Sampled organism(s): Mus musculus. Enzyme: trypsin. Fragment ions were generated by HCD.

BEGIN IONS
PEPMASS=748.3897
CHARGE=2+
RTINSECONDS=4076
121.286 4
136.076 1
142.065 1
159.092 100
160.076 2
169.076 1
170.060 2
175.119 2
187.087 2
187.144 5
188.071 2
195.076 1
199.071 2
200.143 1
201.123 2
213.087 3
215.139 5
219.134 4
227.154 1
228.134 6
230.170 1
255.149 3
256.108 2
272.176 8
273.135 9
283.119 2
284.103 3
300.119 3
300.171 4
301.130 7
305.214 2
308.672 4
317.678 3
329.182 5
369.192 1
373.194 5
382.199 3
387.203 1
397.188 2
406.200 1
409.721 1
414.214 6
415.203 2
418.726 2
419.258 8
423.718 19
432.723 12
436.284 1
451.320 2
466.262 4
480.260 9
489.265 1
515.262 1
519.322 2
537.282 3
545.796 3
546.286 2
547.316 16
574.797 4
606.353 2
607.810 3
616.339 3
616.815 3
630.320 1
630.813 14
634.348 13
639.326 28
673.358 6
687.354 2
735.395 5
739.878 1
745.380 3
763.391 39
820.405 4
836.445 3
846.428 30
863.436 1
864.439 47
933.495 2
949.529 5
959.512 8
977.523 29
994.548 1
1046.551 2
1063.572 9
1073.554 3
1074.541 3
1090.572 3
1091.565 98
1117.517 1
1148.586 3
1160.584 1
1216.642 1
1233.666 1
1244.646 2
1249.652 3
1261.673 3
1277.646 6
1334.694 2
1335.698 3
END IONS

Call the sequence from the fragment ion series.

The precursor ion (m/z 748.3897, charge 2+) has a neutral mass of 1494.765 Da.

b ions, from the N-terminus, starting at a proton (1.007):
b1 419.258: +418.251 = N with the terminal +304.21
b2 547.316: +128.058 = Q
b3 634.348: +87.032 = S
b4 763.391: +129.043 = E
b5 864.439: +101.048 = T
b6 977.523: +113.084 = L/I
b7 1091.565: +114.042 = N
b8 1277.646: +186.081 = W
The gap from the last b ion to the whole peptide (MH+, less water) is 200.12, which corresponds to maybe L/I + S, or T + V; order not shown

That gives (tmtpro)-NQSETLNW<gap 200.12>; these steps do not settle the rest. Leu and Ile weigh the same, so both are written L.

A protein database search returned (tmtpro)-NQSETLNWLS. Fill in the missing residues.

200.12: LS, 200.116 by calculation
Whole peptide: calculated 1494.764 Da, measured 1494.765.

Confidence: confident, 99%
Marked peaks:
  159.092 W immonium
  1091.565 b7
  864.439 b5
  763.391 b4
  846.428 b5-18
  977.523 b6
  547.316 b2
  634.348 b3
  273.135 internal NW-28
  1063.572 a7
  272.176 internal WL-28
  959.512 b6-18
  419.258 b1
  301.130 internal NW
  414.214 internal LNW
  1277.646 b8
  228.134 internal LN
  949.529 a6
  329.182 internal TLN
  187.144 internal TL-28
  735.395 a4
  215.139 internal TL
  219.134 y2
  300.171 internal WL
  616.339 b3-18
  1249.652 a8
  1074.541 b7-17
  836.445 a5
  745.380 b4-18
  1073.554 b7-18
  201.123 y2-18
  519.322 a2
  606.353 a3
  305.214 intact tag
  387.203 y3-18
  739.878 precursor-17(2+)
  515.262 internal TLNW